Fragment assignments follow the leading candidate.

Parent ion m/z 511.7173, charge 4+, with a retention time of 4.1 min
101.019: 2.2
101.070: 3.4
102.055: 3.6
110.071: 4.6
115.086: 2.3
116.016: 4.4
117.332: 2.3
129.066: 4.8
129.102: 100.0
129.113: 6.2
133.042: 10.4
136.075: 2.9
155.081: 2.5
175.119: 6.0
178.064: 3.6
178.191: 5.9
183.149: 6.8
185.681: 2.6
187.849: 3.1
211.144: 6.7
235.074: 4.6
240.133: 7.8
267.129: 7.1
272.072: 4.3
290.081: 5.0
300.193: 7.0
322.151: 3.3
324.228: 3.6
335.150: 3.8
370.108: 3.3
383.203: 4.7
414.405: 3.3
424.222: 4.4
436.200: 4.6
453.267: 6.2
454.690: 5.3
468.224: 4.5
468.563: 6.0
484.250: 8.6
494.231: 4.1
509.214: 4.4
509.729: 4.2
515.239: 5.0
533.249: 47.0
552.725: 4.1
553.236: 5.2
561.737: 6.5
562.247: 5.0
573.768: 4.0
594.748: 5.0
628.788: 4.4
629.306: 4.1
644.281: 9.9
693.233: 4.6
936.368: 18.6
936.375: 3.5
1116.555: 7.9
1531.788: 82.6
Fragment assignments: 101.07: Imm-Q, 110.07: Imm-H, 129.11: Imm-R, 133.04: Imm-C(cam), 136.08: Imm-Y, 175.12: y(1)+, 235.07: b(2)+, 267.13: y(4)++, 322.15: y(5)-H2O++, 335.15: y(2)+, 436.20: y(3)+, 509.21: b(8)-H2O++, 515.24: y(4)-H2O+, 533.25: y(4)+, 561.74: b(9)++, 644.28: y(5)-NH3+, 936.37: b(7)+
Assignment: SM[+15.9949]TYHYHVSTC[+57.0215]QPTC[+57.0215]R 90%
PTMs: oxidation on M2, carbamidomethylation on C11 and carbamidomethylation on C15 | Chemical formula: C84H126N26O28S3 | Calculated monoisotopic mass: 2042.8397 Da | Precursor error: +0.2 ppm | Share of listed intensity explained: 29% | Backbone bonds with an ion: 7 of 15 | Observed mass: 2042.840 Da | Order not fixed by the main ion series: S1-M2, T3-H7, V8-S9, T10-Q12

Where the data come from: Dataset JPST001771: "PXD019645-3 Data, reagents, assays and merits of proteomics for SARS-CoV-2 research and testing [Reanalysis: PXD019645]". Sample details: material: cells. The protease here was trypsin. Note that the instrument was Orbitrap Fusion Lumos.